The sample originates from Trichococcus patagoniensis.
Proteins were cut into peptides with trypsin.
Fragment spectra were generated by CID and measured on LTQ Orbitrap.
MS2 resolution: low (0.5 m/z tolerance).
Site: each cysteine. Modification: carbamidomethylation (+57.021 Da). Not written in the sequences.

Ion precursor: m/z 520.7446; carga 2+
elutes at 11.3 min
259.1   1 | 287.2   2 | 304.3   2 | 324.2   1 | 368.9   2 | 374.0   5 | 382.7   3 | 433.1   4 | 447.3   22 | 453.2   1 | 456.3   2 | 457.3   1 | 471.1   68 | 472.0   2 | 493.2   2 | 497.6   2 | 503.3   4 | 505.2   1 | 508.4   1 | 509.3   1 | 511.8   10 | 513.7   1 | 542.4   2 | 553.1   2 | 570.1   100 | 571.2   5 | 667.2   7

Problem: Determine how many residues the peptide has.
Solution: The peptide is 8 residues long.

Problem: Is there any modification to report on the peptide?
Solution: No.

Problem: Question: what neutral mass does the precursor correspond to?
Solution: Applying (m/z − 1.00728) × 2 yields 1039.475 Da.

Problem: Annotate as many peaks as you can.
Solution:
374.0,y3 +PEE
471.1,y4 +P
433.1,b3 +FRE
570.1,b4 +H
667.2,b5 +P
382.7,b6^2+ +P
447.3,y7^2+ or b7^2+
511.8,precursor-H2O^2+
472.0,y4 M+1
571.2,b4 M+1

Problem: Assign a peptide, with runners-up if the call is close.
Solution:
  FREHPPEE (99%)